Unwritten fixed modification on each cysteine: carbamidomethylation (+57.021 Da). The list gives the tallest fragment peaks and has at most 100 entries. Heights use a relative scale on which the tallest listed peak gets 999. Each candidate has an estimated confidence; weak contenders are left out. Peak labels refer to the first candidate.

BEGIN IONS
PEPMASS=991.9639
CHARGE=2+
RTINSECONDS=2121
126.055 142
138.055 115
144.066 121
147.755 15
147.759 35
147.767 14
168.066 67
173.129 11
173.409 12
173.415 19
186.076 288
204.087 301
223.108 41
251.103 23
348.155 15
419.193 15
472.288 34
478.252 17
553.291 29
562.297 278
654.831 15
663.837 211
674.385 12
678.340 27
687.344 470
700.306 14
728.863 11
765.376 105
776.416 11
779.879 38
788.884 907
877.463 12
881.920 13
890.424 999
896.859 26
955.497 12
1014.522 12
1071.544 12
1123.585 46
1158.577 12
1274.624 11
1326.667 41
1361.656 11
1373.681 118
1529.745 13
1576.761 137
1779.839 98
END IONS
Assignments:
788.884: Y1^2
687.344: Y0^2
204.087: HexNAc oxonium
186.076: HexNAc-H2O oxonium
562.297: y11^2
1576.761: Y1
144.066: HexNAc fragment oxonium
1373.681: Y0
138.055: HexNAc fragment oxonium
168.066: HexNAc-2H2O oxonium
1123.585: y11
223.108: a2
472.288: y4
553.291: y11-18^2
251.103: b2
478.252: y9^2
419.193: b4
348.155: b3
700.306: b7
674.385: y6
955.497: y9
Suggested sequence: SYPASGHTTPLSR + O-linked sugar of composition HexNAc3 (+609.238 Da) (site open) (confidence 90%)

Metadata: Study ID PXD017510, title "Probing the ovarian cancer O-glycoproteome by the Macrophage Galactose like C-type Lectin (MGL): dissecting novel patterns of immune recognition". The biological source of the sample is Homo sapiens. The study probes the ovarian cancer O-glycoproteome for Tn-carrying glycopeptides that bind the dendritic cell lectin MGL, using lectin weak affinity chromatography with MGL or VVA on glycoengineered ovarian cancer cells (COSMC knockout SimpleCells) and tumor tissues. These runs are VVA-enriched glycopeptides from total cell lysate or secretome of two ovarian cancer cell lines. Sample conditions: strain: OVCAR-3; material: secretome (conditioned culture medium); genotype: COSMC knockout (SimpleCell); medium: RPMI 1640 with 10% fetal calf serum; health: ovarian cancer; extract: VVA lectin weak affinity chromatography Tn-glycopeptide enrichment. Digestion enzyme: trypsin. MS2 spectra: HCD, acquired on Orbitrap Fusion.